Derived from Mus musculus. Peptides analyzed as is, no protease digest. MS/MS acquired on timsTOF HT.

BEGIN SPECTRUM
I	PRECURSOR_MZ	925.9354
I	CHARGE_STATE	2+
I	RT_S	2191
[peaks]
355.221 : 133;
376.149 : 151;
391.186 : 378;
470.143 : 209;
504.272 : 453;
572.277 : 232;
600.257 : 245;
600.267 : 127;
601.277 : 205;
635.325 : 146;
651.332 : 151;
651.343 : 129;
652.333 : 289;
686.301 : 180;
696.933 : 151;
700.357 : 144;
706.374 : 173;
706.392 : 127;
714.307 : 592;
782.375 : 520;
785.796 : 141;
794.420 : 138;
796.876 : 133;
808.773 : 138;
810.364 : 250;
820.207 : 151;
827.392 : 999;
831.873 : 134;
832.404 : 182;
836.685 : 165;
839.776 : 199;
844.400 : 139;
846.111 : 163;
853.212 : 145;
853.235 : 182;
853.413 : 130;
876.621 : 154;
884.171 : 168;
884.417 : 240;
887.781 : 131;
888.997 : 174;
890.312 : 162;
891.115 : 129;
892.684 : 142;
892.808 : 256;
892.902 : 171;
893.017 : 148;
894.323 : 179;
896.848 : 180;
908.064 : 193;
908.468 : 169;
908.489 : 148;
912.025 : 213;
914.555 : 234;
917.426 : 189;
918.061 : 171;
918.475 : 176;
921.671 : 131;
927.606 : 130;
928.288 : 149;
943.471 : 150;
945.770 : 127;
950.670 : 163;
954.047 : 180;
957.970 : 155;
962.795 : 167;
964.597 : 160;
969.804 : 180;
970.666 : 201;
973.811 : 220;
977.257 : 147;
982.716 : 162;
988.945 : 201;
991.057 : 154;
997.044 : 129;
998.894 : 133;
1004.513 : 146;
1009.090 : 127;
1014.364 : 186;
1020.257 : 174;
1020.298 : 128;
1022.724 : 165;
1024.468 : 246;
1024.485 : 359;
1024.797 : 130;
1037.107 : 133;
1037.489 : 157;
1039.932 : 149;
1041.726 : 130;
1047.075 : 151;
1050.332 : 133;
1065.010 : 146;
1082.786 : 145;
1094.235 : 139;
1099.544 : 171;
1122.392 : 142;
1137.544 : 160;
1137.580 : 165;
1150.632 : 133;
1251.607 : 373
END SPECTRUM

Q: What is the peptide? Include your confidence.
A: DQDQINIGNAMFIEKD (99%)

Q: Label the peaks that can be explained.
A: 391.19 = y_3+ +EKD, 504.27 = y_4+ +I, 651.33 = y_5+ +F, 782.38 = y_6+ +M, 853.41 = y_7+ +A, 1024.49 = y_9+ +GN, 1137.54 = y_10+ +I, 1251.61 = y_11+ +N, 600.27 = b_5+, 714.31 = b_6+ +N, 827.39 = b_7+ +I, 884.42 = b_8+ +G, 470.14 = b_4-NH3+, 810.36 = b_7-NH3+, 917.43 = prec-NH3++

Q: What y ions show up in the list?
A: y3, y4, y5, y6, y7, y9, y10 and y11.